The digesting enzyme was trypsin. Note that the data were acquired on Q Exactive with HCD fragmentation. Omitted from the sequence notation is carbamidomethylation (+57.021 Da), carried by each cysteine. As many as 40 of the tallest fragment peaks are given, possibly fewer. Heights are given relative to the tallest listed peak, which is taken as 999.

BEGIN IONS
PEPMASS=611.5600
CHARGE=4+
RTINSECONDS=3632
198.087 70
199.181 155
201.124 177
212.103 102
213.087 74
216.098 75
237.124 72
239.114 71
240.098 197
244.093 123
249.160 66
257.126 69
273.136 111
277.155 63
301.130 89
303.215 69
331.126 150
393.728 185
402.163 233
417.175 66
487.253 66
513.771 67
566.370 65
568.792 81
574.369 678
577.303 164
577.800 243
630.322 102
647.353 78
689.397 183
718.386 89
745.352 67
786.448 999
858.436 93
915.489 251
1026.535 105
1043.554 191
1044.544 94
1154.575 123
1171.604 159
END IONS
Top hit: ASQDIGSSLNWLQQEPDGTIKR - highly likely
Modifications: none; Elemental formula: C104H167N31O37; Matched intensity: 72%; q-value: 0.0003; Measured neutral mass: 2442.211 Da; Residues the ladder does not order: A1-D4, I5-L12, G18-I20, K21-R22
Explained peaks:
ion	m/z
y7+	786.448
y5+	574.369
y8+	915.489
y10-NH3++	577.800
b4+	402.163
y9+	1043.554
y7++	393.728
y6+	689.397
internal-SL	201.124
y10-H2O++	577.303
y10+	1171.604
internal-SQD	331.126
y10-NH3+	1154.575
internal-QD	244.093
internal-NW-CO	273.136
internal-NW	301.130
internal-SQ	216.098
internal-PD	213.087
internal-SQ-H2O	198.087
internal-QQ	257.126
y2+	303.215